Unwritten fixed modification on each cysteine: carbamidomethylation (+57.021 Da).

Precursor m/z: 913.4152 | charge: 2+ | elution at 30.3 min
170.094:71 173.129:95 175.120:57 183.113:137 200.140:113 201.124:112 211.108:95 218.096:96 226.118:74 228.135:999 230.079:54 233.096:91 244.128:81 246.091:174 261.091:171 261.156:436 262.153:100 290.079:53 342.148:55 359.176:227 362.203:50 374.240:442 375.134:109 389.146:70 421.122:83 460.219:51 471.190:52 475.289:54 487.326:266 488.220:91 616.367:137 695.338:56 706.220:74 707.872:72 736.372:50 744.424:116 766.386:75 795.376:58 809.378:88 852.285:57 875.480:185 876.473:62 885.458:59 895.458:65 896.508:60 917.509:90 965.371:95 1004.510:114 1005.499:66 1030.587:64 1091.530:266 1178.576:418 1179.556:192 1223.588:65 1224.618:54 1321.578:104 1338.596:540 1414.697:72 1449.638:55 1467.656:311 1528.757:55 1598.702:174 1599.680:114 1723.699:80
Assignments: 261.156 y2, 374.240 y3, 487.326 y4, 616.367 y5, 744.424 y6, 875.480 y7, 1004.510 y8, 1091.530 y9, 1178.576 y10, 1338.596 y11, 1467.656 y12, 1598.702 y13, 228.135 b2, 359.176 b3, 488.220 b4, 244.128 y2-NH3, 1321.578 y11-NH3, 1449.638 y12-H2O, 211.108 b2-NH3, 342.148 b3-NH3, 471.190 b4-NH3, 200.140 a2, 218.096 internal NM-CO, 233.096 internal ME-CO, 246.091 internal NM, 261.091 internal ME, 290.079 internal EC, 375.134 internal NME, 421.122 internal MEC
Top candidate: INMECSSEMQEILNK [0.99]
Elemental formula: C73H124N20O28S3; Mass error: +5.6 ppm; Bond coverage: 12 of 14; Neutral mass: 1824.816 Da

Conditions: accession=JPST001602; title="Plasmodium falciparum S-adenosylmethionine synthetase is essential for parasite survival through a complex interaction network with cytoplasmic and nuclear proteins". Sample details: organism: Plasmodium falciparum; strain: NF54; extract: streptavidin pull-down of biotinylated proteins; method: nanoLC-MS/MS Orbitrap Exploris 480 DDA positive mode. Digestion: trypsin. Fragmentation mode: HCD.